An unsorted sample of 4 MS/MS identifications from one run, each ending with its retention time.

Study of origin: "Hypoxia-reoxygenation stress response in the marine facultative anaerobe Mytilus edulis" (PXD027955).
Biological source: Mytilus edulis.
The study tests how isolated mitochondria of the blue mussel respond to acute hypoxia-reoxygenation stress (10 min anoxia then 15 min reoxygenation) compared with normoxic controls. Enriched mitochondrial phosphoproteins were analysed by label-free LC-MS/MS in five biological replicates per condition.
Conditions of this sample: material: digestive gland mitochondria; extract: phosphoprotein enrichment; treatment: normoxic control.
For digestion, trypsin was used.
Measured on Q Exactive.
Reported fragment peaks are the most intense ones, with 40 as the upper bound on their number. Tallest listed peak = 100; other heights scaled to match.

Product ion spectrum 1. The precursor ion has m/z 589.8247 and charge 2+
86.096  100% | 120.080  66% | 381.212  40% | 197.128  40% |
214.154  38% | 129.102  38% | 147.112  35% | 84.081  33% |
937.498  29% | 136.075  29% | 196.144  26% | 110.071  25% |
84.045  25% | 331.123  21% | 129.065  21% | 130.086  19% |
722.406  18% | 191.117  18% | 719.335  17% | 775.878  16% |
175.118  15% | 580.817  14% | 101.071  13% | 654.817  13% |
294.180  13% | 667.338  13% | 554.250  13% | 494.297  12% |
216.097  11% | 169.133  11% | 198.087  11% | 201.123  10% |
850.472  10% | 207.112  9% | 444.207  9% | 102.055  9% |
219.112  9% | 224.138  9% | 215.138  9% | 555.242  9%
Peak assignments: 147.11 y1 +K, 294.18 y2 +F, 381.21 y3 +S, 494.30 y4 +I, 722.41 y6 +N[+0.9840]L, 850.47 y7 +Q, 937.50 y8 +S, 129.10 y1-H2O, 130.09 y1-NH3, 224.14 b2-H2O, 554.25 b5-H2O, 555.24 b5-NH3, 667.34 b6-H2O, 101.07 a1, 214.15 a2, 580.82 prec-H2O(2+), 198.09 internal SQ-H2O, 201.12 internal IS, 216.10 internal SQ, 331.12 internal SQN[+0.9840], 444.21 internal ISQN[+0.9840], 84.05 Imm-Q-NH3, 84.08 Imm-K-NH3, 86.10 Imm-L/I, 120.08 Imm-F
Best candidate: QISQN[+0.9840]LISFK [98%]
Eluted at 86.1 min

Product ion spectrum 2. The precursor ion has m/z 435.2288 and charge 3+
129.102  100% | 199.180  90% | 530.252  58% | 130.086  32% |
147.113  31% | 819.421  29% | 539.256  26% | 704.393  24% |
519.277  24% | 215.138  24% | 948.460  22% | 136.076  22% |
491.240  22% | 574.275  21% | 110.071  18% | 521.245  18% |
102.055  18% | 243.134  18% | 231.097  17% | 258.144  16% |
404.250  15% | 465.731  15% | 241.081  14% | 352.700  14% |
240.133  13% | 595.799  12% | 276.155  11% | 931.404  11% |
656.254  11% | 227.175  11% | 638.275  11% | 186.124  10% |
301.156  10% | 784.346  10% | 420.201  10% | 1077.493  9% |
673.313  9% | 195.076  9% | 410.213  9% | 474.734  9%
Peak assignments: 147.11 y1 +K, 276.16 y2 +E, 404.25 y3 +K, 519.28 y4 +D, 704.39 y6 +GK, 352.70 y6(2+), 819.42 y7 +N[+0.9840], 410.21 y7(2+), 948.46 y8 +E, 474.73 y8(2+), 539.26 y9(2+) +E, 595.80 y10(2+) +I, 227.18 b2 +LI, 129.10 y1-H2O, 130.09 y1-NH3, 258.14 y2-H2O, 465.73 y8-H2O(2+), 530.25 y9-H2O(2+), 199.18 a2, 186.12 internal GK, 215.14 internal IE-CO, 243.13 internal IE, 102.06 Imm-E
Best candidate: LIEEN[+0.9840]GKDKEK [99%]
Eluted at 12.3 min

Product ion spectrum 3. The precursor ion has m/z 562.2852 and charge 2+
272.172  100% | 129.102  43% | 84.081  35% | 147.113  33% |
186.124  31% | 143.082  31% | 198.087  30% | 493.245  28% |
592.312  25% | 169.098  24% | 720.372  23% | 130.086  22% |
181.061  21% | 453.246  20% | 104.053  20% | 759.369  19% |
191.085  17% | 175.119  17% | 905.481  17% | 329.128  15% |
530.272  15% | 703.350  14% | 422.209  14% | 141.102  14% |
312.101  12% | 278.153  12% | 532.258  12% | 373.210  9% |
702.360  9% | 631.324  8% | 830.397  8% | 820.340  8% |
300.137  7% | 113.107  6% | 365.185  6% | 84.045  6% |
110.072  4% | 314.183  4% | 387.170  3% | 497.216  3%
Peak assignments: 147.11 y1 +K, 278.15 y2 +M, 365.19 y3 +S, 422.21 y4 +G, 493.25 y5 +A, 592.31 y6 +V, 720.37 y7 +Q, 905.48 y8 +K[+57.0215], 453.25 y8(2+), 532.26 b4, 631.32 b5 +V, 702.36 b6 +A, 129.10 y1-H2O, 130.09 y1-NH3, 703.35 y7-NH3, 387.17 b3-NH3, 191.09 a2, 314.18 internal K[+57.0215]Q, 84.05 Imm-Q-NH3, 84.08 Imm-K-NH3, 104.05 Imm-M
Best candidate: SMK[+57.0215]QVAGSMK [90%]
Eluted at 12.9 min

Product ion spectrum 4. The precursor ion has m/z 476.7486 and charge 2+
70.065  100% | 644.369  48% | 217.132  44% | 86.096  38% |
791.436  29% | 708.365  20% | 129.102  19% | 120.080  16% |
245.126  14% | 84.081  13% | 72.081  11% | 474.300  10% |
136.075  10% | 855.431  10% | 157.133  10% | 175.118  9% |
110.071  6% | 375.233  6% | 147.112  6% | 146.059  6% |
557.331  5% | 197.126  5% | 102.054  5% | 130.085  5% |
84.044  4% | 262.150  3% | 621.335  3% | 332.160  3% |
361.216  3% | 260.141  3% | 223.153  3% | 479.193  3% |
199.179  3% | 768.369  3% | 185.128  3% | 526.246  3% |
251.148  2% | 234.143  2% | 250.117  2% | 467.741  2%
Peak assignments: 175.12 y1 +R, 262.15 y2 +S, 375.23 y3 +L, 474.30 y4 +V, 621.34 y5 +M[+15.9949], 708.37 y6 +S, 855.43 y7 +F, 245.13 b2 +PF, 332.16 b3 +S, 479.19 b4 +M[+15.9949], 644.37 y6-CH4SO, 791.44 y7-CH4SO, 217.13 a2, 467.74 prec-H2O(2+), 70.07 Imm-P, 72.08 Imm-V, 86.10 Imm-L/I, 120.08 Imm-F
Best candidate: PFSM[+15.9949]VLSR [99%]
Eluted at 53.3 min